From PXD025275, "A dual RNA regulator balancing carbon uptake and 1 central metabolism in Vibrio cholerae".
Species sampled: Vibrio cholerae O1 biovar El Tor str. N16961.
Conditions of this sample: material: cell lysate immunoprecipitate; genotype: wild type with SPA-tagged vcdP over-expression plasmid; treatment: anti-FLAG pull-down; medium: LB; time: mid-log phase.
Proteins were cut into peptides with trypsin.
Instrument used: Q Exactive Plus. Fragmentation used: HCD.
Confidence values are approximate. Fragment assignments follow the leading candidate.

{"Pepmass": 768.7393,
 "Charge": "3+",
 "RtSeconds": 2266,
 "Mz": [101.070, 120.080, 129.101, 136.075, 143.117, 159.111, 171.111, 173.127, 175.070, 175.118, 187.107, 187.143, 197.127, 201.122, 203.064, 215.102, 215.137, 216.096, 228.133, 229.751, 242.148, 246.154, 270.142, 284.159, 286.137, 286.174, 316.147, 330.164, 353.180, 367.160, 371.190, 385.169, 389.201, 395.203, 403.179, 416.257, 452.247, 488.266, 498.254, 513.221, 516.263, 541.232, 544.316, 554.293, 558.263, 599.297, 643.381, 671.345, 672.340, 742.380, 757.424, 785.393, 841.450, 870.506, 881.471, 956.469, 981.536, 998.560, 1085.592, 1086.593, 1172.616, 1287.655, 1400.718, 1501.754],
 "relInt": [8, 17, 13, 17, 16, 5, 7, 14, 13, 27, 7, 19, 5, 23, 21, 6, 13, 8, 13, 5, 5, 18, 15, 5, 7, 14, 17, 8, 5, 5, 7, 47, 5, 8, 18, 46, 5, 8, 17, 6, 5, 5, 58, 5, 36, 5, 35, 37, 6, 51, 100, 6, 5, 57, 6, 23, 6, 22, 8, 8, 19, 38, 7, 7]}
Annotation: 175.118 -> y1, 246.154 -> y2, 416.257 -> y4, 544.316 -> y5, 643.381 -> y6, 757.424 -> y7, 870.506 -> y8, 998.560 -> y9, 1085.592 -> y10, 1172.616 -> y11, 1287.655 -> y12, 203.064 -> b2, 316.147 -> b3, 403.179 -> b4, 516.263 -> b5, 981.536 -> y9-NH3, 385.169 -> b4-H2O, 498.254 -> b5-H2O, 785.393 -> b8-H2O, 175.070 -> a2, 488.266 -> a5, 143.117 -> int GL-CO, 171.111 -> int GL, 173.127 -> int IS-CO, 187.143 -> int IT-CO, 197.127 -> int IT-H2O, 201.122 -> int IS, 215.137 -> int IT, 216.096 -> int SQ, 228.133 -> int LN, 242.148 -> int QL, 330.164 -> int TLD, 389.201 -> int SSIT, 101.070 -> Imm-Q, 1086.593 -> y10 iso1
Peptide: SDISLSSITLDSSQLNVQGLAR
Certainty: 0.99
Formula: C96H166N28O37
Matched intensity: 68%
Bond coverage: 15 of 21
Protein match: MSHA biogenesis protein MshI (VC_0399, Q9KUW0)
Location: 410-431